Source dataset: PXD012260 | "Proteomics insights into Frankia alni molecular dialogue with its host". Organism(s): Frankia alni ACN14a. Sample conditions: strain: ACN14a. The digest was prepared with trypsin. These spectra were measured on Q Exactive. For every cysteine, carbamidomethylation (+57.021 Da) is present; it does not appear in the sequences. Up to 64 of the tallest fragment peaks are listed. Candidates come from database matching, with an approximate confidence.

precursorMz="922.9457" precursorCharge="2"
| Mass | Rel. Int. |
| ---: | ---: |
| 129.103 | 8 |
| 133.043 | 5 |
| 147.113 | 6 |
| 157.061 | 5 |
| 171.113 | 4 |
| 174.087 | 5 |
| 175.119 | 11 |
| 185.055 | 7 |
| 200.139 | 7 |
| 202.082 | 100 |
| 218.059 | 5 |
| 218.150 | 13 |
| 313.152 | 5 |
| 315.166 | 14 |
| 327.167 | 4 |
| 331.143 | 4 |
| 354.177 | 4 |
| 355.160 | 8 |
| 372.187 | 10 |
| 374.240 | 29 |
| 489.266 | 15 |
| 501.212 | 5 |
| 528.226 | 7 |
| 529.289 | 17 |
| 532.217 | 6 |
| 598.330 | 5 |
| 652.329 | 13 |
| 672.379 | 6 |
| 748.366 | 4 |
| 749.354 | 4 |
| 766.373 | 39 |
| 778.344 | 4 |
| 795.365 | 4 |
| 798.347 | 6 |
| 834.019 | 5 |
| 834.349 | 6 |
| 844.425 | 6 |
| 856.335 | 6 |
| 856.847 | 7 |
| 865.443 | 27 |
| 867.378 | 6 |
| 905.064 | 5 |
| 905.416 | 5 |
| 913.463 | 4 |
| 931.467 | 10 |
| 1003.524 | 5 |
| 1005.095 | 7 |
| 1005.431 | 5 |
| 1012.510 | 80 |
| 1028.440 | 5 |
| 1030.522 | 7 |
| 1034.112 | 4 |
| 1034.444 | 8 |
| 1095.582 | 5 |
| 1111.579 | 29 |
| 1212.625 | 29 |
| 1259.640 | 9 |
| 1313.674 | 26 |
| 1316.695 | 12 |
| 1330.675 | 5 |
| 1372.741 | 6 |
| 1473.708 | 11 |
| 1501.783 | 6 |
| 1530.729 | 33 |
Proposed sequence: SNIGCTTVFVNYDGVAK
Reliability: very strong
Also possible: none in contention
Formula: C80H125N21O27S
Precursor mass error: -0.3 ppm
Matched intensity: 70%
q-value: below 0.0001
Protein: Bifunctional protein GlmU (glmU, Q0RCC2)
Protein positions: 358-374
Species: Frankia alni
What each peak is:
129.10	y1-H2O
133.04	immonium C(cam)
147.11	y1
171.11	internal-IG
174.09	a2
185.06	b2-NH3
200.14	y2-H2O
202.08	b2
218.06	internal-GC
218.15	y2
315.17	b3
331.14	internal-IGC
354.18	b4-H2O
355.16	b4-NH3
372.19	b4
374.24	y4
489.27	y5
532.22	b5
652.33	y6
748.37	y7-H2O
766.37	y7
865.44	y8
1012.51	y9
1111.58	y10
1212.63	y11
1313.67	y12
1473.71	y13
1530.73	y14